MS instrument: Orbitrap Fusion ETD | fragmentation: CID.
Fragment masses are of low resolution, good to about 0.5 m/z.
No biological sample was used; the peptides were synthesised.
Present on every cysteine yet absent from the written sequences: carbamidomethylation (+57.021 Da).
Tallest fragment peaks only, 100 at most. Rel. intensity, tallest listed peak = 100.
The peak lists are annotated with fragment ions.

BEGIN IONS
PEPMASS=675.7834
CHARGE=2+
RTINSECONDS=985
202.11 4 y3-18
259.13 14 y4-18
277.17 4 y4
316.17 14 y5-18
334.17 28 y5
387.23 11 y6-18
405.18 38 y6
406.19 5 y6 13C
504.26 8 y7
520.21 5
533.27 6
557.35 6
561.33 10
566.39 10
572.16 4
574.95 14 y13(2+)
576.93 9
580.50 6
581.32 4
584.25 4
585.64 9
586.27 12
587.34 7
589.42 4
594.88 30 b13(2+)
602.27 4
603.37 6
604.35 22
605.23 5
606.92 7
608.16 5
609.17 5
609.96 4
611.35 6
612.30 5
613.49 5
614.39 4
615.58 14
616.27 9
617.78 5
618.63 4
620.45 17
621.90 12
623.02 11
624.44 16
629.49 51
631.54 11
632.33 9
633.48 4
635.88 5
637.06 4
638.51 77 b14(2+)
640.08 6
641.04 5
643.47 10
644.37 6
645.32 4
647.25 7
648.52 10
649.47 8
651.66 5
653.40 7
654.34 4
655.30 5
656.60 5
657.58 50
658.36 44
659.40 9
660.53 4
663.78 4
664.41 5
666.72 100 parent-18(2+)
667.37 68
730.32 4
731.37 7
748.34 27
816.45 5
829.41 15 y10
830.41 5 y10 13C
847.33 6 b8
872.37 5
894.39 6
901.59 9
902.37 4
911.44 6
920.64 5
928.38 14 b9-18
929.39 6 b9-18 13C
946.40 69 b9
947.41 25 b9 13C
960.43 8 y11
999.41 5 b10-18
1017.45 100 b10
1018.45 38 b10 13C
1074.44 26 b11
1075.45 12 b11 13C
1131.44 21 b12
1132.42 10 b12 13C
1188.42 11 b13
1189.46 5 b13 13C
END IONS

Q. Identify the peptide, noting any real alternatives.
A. DSSTMSHTVAGGGSG, high, 99%